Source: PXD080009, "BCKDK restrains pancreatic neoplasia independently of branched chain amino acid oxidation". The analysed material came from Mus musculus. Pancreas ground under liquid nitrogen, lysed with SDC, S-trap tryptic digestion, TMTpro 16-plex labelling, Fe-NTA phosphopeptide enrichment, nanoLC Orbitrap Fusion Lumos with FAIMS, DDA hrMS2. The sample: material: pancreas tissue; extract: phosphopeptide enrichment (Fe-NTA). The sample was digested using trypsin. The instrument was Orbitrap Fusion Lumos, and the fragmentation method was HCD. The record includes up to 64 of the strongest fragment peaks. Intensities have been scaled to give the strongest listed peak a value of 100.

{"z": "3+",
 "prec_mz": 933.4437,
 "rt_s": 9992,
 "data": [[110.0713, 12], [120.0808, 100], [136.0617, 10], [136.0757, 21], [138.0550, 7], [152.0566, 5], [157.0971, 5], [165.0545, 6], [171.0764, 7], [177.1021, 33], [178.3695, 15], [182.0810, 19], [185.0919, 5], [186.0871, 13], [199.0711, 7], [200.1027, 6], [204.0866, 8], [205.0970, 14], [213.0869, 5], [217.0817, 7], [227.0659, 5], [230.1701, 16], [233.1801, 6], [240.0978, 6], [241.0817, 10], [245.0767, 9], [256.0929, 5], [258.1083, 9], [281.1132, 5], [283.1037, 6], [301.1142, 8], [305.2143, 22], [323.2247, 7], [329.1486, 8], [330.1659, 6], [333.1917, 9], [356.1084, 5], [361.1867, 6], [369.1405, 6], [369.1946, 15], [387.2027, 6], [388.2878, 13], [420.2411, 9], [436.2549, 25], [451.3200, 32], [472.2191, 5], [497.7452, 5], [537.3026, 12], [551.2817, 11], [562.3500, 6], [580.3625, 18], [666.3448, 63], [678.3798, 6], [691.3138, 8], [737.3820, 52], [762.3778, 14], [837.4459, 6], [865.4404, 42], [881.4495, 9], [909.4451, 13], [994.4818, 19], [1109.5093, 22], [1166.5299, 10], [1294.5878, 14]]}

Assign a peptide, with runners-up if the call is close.
(+304.21)-MTEAQEDGQSTSELIGQFGVGFY [0.99]

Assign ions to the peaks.
y(1) 182.0810
y(2) 329.1486
b(1) 436.2549
b(2) 537.3026
b(3) 666.3448
b(4) 737.3820
b(5) 865.4404
b(6) 994.4818
b(7) 1109.5093
b(8) 1166.5299
b(9) 1294.5878
a(5) 837.4459
internal GV 157.0971
internal FG-CO 177.1021
internal GQ 186.0871
internal SE-H2O 199.0711
internal AQ 200.1027
internal FG 205.0970
internal SE 217.0817
internal ED-H2O 227.0659
internal QE-H2O 240.0978
internal ED 245.0767
internal QE 258.1083
internal DGQ 301.1142
internal SEL 330.1659
internal FGVG 361.1867
F immonium 120.0808
Y immonium 136.0757
intact tag 305.2143

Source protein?
Endoplasmin (Hsp90b1, P08113), residues 178 to 200.

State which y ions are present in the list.
y1 and y2.